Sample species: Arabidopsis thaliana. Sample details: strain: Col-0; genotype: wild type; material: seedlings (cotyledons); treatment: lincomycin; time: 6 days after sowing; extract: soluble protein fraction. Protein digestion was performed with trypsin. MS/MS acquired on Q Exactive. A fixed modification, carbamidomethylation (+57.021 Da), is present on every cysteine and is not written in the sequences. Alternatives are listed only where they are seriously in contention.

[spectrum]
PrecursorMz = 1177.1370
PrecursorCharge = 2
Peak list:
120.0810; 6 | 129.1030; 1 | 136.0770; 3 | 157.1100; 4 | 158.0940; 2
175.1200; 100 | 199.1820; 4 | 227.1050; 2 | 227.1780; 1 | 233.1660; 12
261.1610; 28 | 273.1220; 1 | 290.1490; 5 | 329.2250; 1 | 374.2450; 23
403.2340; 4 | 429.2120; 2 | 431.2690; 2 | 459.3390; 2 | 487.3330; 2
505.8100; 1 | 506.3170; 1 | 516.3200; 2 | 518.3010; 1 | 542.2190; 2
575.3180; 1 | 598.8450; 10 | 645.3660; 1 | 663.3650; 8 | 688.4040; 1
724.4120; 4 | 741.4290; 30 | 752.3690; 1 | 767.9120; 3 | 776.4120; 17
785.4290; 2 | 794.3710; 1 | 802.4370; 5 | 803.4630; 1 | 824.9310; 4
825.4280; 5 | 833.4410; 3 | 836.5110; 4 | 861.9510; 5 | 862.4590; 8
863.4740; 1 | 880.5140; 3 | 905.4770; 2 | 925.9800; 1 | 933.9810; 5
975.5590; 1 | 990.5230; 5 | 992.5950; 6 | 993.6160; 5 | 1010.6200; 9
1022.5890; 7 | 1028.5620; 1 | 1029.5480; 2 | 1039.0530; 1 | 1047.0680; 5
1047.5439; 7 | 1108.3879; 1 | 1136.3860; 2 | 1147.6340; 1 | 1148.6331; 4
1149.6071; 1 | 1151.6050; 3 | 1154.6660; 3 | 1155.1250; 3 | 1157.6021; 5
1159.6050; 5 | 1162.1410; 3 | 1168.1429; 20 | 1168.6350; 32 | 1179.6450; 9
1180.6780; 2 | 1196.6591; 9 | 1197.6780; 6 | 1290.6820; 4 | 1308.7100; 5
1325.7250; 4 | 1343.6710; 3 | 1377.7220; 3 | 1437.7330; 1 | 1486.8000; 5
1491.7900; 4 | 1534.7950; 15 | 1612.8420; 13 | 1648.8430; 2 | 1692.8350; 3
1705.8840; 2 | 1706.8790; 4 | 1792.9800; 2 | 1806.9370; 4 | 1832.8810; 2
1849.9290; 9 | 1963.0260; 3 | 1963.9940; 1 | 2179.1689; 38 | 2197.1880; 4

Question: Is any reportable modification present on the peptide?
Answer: No modification to report.

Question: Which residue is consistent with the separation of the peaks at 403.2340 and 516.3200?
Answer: gap=113.0860; residue=leucine or isoleucine (L/I); residue mass=113.0841

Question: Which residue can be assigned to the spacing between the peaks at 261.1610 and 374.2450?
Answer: The gap comes to 113.0840. The residue that fits is leucine or isoleucine (L/I), residue mass 113.0841.

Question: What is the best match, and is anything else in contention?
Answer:
- FILIGSGNPEEGELRPQLLDR [99%]

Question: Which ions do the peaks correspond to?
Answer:
mz,ion
175.1200,y1 +R
290.1490,y2 +D
403.2340,y3 +L
516.3200,y4 +L
741.4290,y6 +PQ
1010.6200,y8 +LR
1196.6591,y10 +GE
598.8450,y10^2
1325.7250,y11 +E
663.3650,y11^2
776.4120,y13^2 +PE
833.4410,y14^2 +N
861.9510,y15^2 +G
905.4770,y16^2 +S
933.9810,y17^2 +G
990.5230,y18^2 +I
1047.0680,y19^2 +L
261.1610,b2 +FI
374.2450,b3 +L
487.3330,b4 +I
688.4040,b7 +GSG
802.4370,b8 +N
1028.5620,b10 +PE
1157.6021,b11 +E
1343.6710,b13 +GE
1612.8420,b15 +LR
2179.1689,b20
157.1100,y1-H2O
158.0940,y1-NH3
273.1220,y2-NH3
724.4120,y6-NH3
880.5140,y7-NH3
992.5950,y8-H2O
1179.6450,y10-NH3
1308.7100,y11-NH3
1437.7330,y12-NH3
1534.7950,y13-NH3
767.9120,y13-NH3^2
1648.8430,y14-NH3
824.9310,y14-NH3^2
1705.8840,y15-NH3
1849.9290,y17-NH3
1963.0260,y18-NH3
785.4290,b8-NH3
233.1660,a2
459.3390,a4
1168.1429,precursor-H2O^2
1168.6350,precursor-NH3^2
199.1820,IL-CO internal
227.1050,PE internal
227.1780,IL internal
120.0810,immonium F
825.4280,y14-NH3^2 13C
862.4590,y15^2 13C

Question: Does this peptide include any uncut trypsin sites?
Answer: Zero.